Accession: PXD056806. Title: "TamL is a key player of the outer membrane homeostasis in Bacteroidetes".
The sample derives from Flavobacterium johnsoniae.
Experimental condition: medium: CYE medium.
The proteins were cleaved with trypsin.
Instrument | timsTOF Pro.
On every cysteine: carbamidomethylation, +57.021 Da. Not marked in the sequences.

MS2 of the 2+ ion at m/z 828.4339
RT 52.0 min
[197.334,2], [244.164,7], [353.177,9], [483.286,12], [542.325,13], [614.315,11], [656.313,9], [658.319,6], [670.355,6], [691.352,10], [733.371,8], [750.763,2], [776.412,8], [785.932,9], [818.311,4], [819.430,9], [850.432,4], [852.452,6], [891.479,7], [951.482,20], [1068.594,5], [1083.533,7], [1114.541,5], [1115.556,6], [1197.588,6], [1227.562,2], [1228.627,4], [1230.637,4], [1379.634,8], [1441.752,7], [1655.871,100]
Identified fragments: 244.164 -> y2, 542.325 -> b5, 614.315 -> y10^2, 776.412 -> y13-NH3^2, 819.430 -> parent-H2O^2, 850.432 -> y7, 951.482 -> y8, 1114.541 -> y9, 1655.871 -> parent
Peptide matches:
  SKNVLYTTYDNLPK	highly likely, 90%
PTMs: none | Molecular formula: C75H118N18O24 | Precursor mass error: -2.0 ppm | Intensity explained: 56% | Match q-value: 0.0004 | Source protein: Transcription-repair-coupling factor (mfd, A5FKM8) | Residues: 2-15 | Order not fixed by the main ion series: S1-V4, T8-L12, P13-K14